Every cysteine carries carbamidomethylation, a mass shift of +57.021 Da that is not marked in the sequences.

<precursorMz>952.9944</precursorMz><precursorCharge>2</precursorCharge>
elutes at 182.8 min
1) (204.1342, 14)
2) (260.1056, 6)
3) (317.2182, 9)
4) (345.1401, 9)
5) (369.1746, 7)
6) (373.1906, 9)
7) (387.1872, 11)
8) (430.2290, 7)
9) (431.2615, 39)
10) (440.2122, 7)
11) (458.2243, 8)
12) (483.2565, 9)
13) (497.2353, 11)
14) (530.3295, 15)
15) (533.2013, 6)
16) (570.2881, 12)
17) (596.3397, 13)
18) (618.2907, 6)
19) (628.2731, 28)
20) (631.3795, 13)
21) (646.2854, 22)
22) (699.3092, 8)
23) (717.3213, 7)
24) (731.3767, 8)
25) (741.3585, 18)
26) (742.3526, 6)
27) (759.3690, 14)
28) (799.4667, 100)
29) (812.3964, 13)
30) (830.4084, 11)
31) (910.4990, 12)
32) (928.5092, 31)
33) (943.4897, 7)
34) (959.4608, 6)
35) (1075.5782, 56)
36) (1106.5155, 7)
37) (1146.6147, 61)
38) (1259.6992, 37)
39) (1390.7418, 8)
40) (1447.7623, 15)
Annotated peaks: no assignments
Best hit: no reliable match
Measured neutral mass: 1903.974 Da

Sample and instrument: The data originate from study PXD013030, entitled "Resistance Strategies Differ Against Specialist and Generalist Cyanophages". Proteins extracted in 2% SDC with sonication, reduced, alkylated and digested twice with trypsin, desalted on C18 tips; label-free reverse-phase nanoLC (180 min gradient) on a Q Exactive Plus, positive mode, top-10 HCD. Conditions of this sample: organism: Synechococcus; treatment: cyanophage infection. Proteolysis: trypsin. For these spectra the fragmentation method was HCD.